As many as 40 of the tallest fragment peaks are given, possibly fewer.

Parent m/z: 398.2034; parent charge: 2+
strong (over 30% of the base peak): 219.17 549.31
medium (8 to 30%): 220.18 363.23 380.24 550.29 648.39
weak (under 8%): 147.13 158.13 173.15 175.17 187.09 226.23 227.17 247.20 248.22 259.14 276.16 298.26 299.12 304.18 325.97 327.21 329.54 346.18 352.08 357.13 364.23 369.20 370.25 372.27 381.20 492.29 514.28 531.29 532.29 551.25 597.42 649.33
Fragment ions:
- 175.17: y1 +R
- 363.23: y3 +ST
- 549.31: y5 +GE
- 648.39: y6 +V
- 247.20: b2 +FV
- 346.18: y3-NH3
- 531.29: y5-H2O
- 532.29: y5-NH3
- 219.17: a2
- 364.23: y3 isotope
- 550.29: y5 isotope
- 649.33: y6 isotope
Match: FVGESTR
Confidence: very strong
Modified residues: none
Calculated monoisotopic mass: 794.3923 Da
Mass error: -0.0 ppm
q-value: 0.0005
Stretches of unproven order: G3-E4, S5-T6

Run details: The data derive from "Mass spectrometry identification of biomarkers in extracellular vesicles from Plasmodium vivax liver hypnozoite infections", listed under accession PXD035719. enzyme=trypsin. Recorded with HCD fragmentation (instrument: Orbitrap Fusion Lumos). Expect fragment mass errors of up to 0.5 m/z.